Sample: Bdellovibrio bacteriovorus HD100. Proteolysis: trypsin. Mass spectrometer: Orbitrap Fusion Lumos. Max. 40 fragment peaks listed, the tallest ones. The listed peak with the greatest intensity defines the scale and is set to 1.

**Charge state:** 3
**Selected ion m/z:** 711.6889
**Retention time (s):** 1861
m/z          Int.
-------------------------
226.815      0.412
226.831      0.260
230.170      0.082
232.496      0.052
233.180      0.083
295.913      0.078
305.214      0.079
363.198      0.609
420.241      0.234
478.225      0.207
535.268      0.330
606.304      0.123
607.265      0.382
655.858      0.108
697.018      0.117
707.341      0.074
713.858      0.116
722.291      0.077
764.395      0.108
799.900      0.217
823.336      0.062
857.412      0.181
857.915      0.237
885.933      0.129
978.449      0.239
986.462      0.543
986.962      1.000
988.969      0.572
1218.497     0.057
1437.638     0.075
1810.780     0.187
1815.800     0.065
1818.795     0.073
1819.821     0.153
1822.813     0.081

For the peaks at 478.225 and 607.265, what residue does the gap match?
Spacing 129.040 -> glutamate (E), residue mass 129.043.

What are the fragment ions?
305.214  tag ion
363.198  y3
420.241  b1
478.225  y4
535.268  b2
606.304  b3
607.265  y5
655.858  b7(2+)
707.341  b4
713.858  y10(2+)
722.291  y6
799.900  y12(2+)
823.336  y7
857.412  y13(2+)
857.915  y13(2+) isotope
885.933  b11(2+)

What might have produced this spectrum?
[TMTpro]-DDATGNK[TMTpro]TDEDSTR 0.99

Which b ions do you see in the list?
b1, b2, b3, b4, b7 and b11.

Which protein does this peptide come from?
Major outer membrane protein (Bd0427, Q6MQN4), residues 299 to 312.

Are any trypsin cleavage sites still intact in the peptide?
1 skipped, after K7.